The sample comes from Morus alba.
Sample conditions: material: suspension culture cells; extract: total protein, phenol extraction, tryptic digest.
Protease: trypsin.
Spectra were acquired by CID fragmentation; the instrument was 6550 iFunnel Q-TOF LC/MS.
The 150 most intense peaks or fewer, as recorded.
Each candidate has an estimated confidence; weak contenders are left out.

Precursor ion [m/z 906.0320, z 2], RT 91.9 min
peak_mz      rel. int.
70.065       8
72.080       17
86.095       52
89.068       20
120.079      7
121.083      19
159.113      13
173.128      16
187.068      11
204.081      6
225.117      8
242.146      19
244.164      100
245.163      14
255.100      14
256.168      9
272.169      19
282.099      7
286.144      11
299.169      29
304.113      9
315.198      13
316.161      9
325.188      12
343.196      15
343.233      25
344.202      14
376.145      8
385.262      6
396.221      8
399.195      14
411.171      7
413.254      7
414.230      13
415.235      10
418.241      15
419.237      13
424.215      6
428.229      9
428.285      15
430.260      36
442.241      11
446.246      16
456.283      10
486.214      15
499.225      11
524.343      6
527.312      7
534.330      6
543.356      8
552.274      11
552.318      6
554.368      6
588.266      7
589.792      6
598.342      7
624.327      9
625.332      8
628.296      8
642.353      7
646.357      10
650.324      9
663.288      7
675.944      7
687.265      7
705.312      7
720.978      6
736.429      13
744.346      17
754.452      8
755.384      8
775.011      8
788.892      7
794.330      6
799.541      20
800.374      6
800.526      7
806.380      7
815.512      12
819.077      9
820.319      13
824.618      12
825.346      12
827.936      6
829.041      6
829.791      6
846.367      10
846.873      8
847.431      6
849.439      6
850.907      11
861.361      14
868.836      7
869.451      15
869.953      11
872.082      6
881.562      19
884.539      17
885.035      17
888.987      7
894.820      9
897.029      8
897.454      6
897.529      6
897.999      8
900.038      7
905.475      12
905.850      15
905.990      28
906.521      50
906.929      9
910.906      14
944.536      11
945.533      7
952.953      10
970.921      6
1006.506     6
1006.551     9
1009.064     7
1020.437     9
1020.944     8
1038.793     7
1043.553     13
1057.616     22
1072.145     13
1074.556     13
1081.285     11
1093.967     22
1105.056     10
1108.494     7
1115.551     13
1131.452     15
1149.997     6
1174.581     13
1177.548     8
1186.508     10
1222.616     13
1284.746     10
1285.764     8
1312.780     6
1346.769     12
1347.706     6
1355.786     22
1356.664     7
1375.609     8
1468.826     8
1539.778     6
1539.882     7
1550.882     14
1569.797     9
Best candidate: LSAAIANILETK(+43.01)LSVPK (probable, 90%)
Modifications: carbamylation on K12
Molecular formula: C81H143N21O25
Theoretical neutral mass: 1810.0564 Da
Error: -3.8 ppm
Explained intensity: 28%
Bond coverage: 11 of 16
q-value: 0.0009
From protein: Macrophage migration inhibitory factor-like protein (L484_009492, W9RBD8)
Peak assignments:
y2	244.164
y3	343.233
y4	430.260
y5	543.356
y7	815.512
y8	944.536
y9	1057.616
y11	1284.746
y12	1355.786
y14	1539.882
b4	343.196
b5	456.283
b6	527.312
b8	754.452
b14	1468.826
b4-H2O	325.188
b7-NH3	624.327
b8-H2O	736.429
b15-NH3	1550.882
a2	173.128
a5	428.285
prec-H2O++	897.029
int IAN	299.169
Imm-P	70.065
Imm-V	72.080
Imm-L/I	86.095
prec-H2O++ isotope	897.529
y8 isotope	945.533